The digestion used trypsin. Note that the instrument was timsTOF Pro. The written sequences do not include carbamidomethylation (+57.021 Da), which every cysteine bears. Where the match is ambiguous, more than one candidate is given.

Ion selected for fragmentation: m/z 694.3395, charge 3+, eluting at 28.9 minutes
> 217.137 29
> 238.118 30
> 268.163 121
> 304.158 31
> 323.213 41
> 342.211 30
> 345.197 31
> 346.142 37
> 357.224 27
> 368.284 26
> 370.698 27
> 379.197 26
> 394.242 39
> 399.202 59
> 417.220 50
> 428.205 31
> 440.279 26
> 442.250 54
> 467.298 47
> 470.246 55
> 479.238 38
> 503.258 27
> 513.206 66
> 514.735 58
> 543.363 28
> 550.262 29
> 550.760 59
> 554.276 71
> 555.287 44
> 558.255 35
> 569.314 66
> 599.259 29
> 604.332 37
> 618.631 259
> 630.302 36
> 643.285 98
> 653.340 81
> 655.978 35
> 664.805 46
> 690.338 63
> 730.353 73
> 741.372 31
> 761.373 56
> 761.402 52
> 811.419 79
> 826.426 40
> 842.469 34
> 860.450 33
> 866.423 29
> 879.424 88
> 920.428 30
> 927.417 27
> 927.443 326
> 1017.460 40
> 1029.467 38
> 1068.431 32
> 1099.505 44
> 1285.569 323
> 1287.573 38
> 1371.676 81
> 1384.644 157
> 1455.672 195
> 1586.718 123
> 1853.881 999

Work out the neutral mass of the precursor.
From (m/z − 1.00728) × 3 we get 2079.997 Da.

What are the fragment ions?
y4 (417.220) | y5 +H (554.276) | y6 +V (653.340) | y7²⁺ +S (370.698) | y8 +A (811.419) | y10²⁺ +GC (514.735) | y11 +A (1099.505) | y11²⁺ (550.262) | y13 +GE (1285.569) | y13²⁺ (643.285) | y14 +V (1384.644) | y15 +A (1455.672) | y16 +M (1586.718) | y19 +PGL (1853.881) | y19²⁺ (927.443) | y19³⁺ (618.631) | internal PGL (268.163) | internal PGLMA (470.246) | internal PGLMAV (569.314)

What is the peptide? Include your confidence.
VQPGLMAVGEAGCASVHGANR
Probability correct: 99%